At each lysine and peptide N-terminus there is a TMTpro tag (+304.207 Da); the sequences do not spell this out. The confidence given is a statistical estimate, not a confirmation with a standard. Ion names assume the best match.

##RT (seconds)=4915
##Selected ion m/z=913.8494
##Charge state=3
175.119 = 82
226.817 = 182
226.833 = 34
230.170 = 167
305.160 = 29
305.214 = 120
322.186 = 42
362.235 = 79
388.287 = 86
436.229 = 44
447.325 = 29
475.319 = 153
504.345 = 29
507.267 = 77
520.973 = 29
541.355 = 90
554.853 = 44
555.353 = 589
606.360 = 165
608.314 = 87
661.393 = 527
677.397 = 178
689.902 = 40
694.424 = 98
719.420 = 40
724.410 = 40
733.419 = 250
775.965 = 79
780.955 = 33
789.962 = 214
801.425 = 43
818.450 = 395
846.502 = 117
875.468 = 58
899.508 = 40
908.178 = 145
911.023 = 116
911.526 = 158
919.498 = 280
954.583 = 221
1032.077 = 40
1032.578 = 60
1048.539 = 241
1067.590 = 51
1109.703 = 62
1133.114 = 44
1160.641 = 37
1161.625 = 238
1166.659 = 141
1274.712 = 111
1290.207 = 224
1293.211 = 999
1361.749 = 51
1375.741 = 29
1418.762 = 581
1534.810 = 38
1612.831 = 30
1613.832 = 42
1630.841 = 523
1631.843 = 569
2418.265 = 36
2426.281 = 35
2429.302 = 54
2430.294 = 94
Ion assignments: 555.353: b5(2+) | 1418.762: y13 | 1631.843: y15 iso1 | 661.393: b7(2+) | 1630.841: y15 | 818.450: y7 | 919.498: y8 | 733.419: b9(2+) | 1048.539: y9 | 1161.625: y10 | 789.962: b10(2+) | 677.397: b4 | 606.360: b3 | 911.526: b12(2+) iso1 | 475.319: b2 | 908.178: prec-17(3+) | 305.214: intact tag | 846.502: b11(2+) | 911.023: b12(2+) | 1274.712: y11 | 608.314: y5 | 175.119: y1 | 362.235: b1 | 507.267: y4 | 1109.703: b5 | 1032.578: y16(2+) iso1 | 1361.749: y12 | 1067.590: y17(2+) | 436.229: y3 | 1133.114: y18(2+) | 801.425: y7-17 | 1613.832: y15-18 iso1 | 322.186: y2 | 689.902: b8(2+) | 1032.077: y16(2+) | 724.410: b9-18(2+) | 780.955: b10-18(2+) | 1612.831: y15-18 | 305.160: y2-17 | 447.325: a2 | 504.345: internal-AK
Ranking:
#1 GLMAKPDGSIIETPITANFR, probability 0.99
Mods: only the fixed ones
Error: -0.8 ppm
Matched intensity: 70%
Order not fixed by the main ion series: P6-D7, P14-I15

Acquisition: Cleaved with trypsin. Spectrometer: Orbitrap Fusion Lumos.